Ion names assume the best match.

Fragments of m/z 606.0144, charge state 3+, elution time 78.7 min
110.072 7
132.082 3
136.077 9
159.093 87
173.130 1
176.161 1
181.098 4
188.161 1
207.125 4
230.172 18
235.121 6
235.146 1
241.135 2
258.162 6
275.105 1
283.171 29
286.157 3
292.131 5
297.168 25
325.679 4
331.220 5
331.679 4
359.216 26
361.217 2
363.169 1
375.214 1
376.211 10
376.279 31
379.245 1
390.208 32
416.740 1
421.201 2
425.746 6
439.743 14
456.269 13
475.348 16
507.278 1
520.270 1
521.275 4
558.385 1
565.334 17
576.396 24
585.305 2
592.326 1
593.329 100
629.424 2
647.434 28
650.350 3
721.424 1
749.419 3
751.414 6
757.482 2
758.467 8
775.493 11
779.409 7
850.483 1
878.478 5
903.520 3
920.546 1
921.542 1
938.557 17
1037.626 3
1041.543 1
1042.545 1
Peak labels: 376.279 is y1, 475.348 is y2, 576.396 is y3, 647.434 is y4, 775.493 is y5, 938.557 is y6, 1037.626 is y7, 359.216 is b1, 456.269 is b2, 593.329 is b3, 297.168 is b3 2+, 779.409 is b4, 390.208 is b4 2+, 878.478 is b5, 439.743 is b5 2+, 1041.543 is b6, 521.275 is b6 2+, 585.305 is b7 2+, 558.385 is y3-H2O, 629.424 is y4-H2O, 757.482 is y5-H2O, 758.467 is y5-NH3, 379.245 is y5-H2O 2+, 920.546 is y6-H2O, 331.220 is a1, 565.334 is a3, 751.414 is a4, 850.483 is a5, 207.125 is PH-CO internal, 235.121 is PH internal, 258.162 is WV-CO internal, 286.157 is WV internal, 292.131 is YQ internal, 363.169 is YQA internal, 421.201 is PHW internal, 520.270 is PHWV internal, 110.072 is imm. H, 136.077 is imm. Y, 159.093 is imm. W, 230.172 is whole tag, 921.542 is y6-H2O iso1, 1042.545 is b6 iso1
Potential peptides:
#1 (+229.16)-EPHWVYQATVK(+229.16) [0.99]
Mods: a TMT 6/10/11-plex tag on the N-terminus and a TMT 6/10/11-plex tag on K11
Theoretical neutral mass: 1815.0085 Da
Error: +7.1 ppm
Bonds covered: 10 of 10
From protein: Carbamoyl phosphate synthase small chain (carA, B8FT11)
Location: 159-169
Measured neutral mass: 1815.021 Da
Residues the ladder does not order: none

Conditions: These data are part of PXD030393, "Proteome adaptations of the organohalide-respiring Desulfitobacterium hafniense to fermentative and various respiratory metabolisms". Biological source: Desulfitobacterium hafniense DCB-2. Digest: trypsin. Setup: Orbitrap Fusion Lumos, HCD.